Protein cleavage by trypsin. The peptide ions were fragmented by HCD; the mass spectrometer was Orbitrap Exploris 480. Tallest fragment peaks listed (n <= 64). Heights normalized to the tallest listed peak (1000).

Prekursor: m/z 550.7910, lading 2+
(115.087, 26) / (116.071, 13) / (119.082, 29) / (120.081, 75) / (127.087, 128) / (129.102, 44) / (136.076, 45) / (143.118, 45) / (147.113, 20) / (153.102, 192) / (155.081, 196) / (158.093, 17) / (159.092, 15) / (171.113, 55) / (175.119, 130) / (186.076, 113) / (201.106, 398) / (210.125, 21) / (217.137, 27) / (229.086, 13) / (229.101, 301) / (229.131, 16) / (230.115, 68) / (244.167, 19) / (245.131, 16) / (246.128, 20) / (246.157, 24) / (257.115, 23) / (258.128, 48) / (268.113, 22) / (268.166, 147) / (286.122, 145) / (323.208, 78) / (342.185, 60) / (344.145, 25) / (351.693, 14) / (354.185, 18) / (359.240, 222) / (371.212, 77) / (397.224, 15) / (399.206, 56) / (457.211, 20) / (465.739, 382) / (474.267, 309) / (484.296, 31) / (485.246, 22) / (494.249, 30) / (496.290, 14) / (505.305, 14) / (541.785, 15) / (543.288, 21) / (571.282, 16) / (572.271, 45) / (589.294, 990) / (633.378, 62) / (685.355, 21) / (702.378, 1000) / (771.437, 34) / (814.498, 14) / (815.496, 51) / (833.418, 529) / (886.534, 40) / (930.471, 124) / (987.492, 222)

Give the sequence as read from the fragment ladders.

The 2+ precursor ion, m/z 550.7910, has neutral mass 1099.567 Da.

The y-ion series, read from the C-terminus, with a start of 19.018 (water plus a proton):
y1 175.119: +156.101 = R
y2 246.157: +71.038 = A
y3 359.240: +113.083 = L/I
y4 474.267: +115.027 = D
y5 589.294: +115.027 = tentatively D
y6 702.378: +113.084 = L/I
y7 833.418: +131.040 = M
y8 930.471: +97.053 = P
y9 987.492: +57.021 = G
MH+ exceeds the last y ion by 113.08, corresponding to L/I

b ions in order from the N-terminus, measured from a proton (1.007):
b2 171.113: +170.106 = a gap (could be A + V, or G + L/I, in either order)
b3 268.166: +97.053 = P
b4 399.206: +131.040 = M

So far the sequence reads LGPML[115.027]DLAR, with masses in place of the unread parts. L stands for leucine or isoleucine, which have the same mass.

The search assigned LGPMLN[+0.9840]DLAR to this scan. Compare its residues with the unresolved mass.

115.027 Da is N[+0.9840], whose residues add up to 115.027.
The whole peptide comes to 1099.570 Da, against 1099.567 measured.

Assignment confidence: 0.99
What each peak is: 127.087: int GP-28 | 143.118: a2 | 153.102: b2-18 | 155.081: int GP | 158.093: y1-17 | 171.113: b2 | 175.119: y1 | 201.106: int PM-28 | 217.137: int ML-28 | 229.101: int PM | 229.131: y2-17 | 245.131: int ML | 246.157: y2 | 268.166: b3 | 286.122: int GPM | 342.185: int PML | 344.145: int LN[+0.9840]D | 351.693: y6(2+) | 359.240: y3 | 371.212: a4 | 399.206: b4 | 457.211: int PMLN[+0.9840] | 465.739: y8(2+) | 474.267: y4 | 485.246: y9-18(2+) | 494.249: y9(2+) | 541.785: prec-18(2+) | 571.282: y5-18 | 572.271: y5-17 | 589.294: y5 | 685.355: y6-17 | 702.378: y6 | 833.418: y7 | 930.471: y8 | 987.492: y9